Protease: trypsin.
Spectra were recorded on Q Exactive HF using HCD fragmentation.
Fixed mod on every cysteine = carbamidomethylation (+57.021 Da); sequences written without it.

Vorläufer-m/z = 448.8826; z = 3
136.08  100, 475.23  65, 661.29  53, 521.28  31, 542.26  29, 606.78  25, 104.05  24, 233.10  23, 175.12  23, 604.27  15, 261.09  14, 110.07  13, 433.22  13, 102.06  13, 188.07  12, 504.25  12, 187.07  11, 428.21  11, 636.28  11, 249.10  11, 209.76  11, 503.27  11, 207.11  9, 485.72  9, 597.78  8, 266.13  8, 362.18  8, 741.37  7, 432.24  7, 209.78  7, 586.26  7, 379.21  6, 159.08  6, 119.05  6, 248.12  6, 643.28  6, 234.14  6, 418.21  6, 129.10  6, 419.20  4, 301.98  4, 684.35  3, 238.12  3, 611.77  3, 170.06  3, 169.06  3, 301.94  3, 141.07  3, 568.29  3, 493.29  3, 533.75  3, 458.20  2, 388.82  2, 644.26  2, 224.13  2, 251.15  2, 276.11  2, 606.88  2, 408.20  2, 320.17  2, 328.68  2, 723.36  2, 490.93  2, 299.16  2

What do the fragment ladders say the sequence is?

Precursor (3+) at m/z 448.8826: neutral mass 1343.626 Da.

y series, C-terminal end first, starting from the mass of water plus a proton (19.018):
y1 175.12: +156.10 = R
y3 418.21: +243.09 = maybe D + Q, or E + N, or G + W; order not shown
y4 475.23: +57.02 = G
y5 604.27: +129.04 = E
y6 661.29: +57.02 = G
From the last y ion to the intact peptide (MH+): 683.34 = a gap of unknown composition

We read the b series from the N-terminus, starting from a proton (1.007):
b2 266.13: +265.12 = maybe H + Q; order not shown
b3 379.21: +113.08 = L/I
b5 521.28: +142.07 = a gap consistent with A + A
b6 684.35: +163.07 = Y
b7 741.37: +57.02 = G

Putting the steps together: (265.12 Da)L(142.07 Da)YGEG(243.09 Da)R. This is not a full sequence. Any L could be I.

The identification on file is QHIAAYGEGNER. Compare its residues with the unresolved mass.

265.12: QH, 265.117 by calculation
142.07: AA, 142.074 by calculation
243.09: NE, 243.086 by calculation
Peptide mass: 1343.622 Da (calculated).

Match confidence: 99%
Identified fragments:
102.06 → imm E
110.07 → imm H
136.08 → imm Y
159.08 → internal GE-CO
169.06 → internal GE-H2O
175.12 → y1
187.07 → internal GE
248.12 → b2-H2O
249.10 → b2-NH3
251.15 → internal HI
266.13 → b2
362.18 → b3-NH3
379.21 → b3
418.21 → y3
432.24 → b4-H2O
433.22 → b4-NH3
458.20 → y4-NH3
475.23 → y4
493.29 → a5
503.27 → b5-H2O
504.25 → b5-NH3
521.28 → b5
586.26 → y5-H2O
604.27 → y5
643.28 → y6-H2O
644.26 → y6-NH3
661.29 → y6
684.35 → b6
723.36 → b7-H2O
741.37 → b7